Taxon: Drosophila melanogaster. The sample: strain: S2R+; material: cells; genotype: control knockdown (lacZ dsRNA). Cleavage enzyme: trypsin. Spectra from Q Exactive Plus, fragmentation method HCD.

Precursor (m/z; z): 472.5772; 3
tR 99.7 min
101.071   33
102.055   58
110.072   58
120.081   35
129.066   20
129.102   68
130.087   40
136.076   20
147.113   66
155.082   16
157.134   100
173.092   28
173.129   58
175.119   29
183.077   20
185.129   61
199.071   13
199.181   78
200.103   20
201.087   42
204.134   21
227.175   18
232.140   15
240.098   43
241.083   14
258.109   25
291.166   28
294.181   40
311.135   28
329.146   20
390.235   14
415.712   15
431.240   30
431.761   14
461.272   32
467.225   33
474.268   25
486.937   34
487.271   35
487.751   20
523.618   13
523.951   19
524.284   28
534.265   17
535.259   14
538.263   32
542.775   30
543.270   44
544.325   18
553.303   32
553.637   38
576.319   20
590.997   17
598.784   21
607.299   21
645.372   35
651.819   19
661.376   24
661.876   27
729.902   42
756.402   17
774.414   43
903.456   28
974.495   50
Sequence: LAEQAEETLHFK (confident, 99%)
Backbone bonds with an ion: 10 of 11
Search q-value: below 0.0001
Observed mass: 1414.710 Da
Order not shown by the fragments: E3-Q4
Fragment assignments:
imm(Q): 101.071
imm(E): 102.055
imm(H): 110.072
imm(F): 120.081
y1-H2O: 129.102
y1-NH3: 130.087
y1: 147.113
a2: 157.134
b2: 185.129
y2: 294.181
AEQ-H2O internal: 311.135
AEQ internal: 329.146
y3: 431.240
y8^2+: 487.751
y9-H2O^2+: 542.775
y9-NH3^2+: 543.270
y4: 544.325
y10-H2O^2+: 607.299
y5: 645.372
y11^2+: 651.819
y6-H2O: 756.402
y6: 774.414
y7: 903.456
y8: 974.495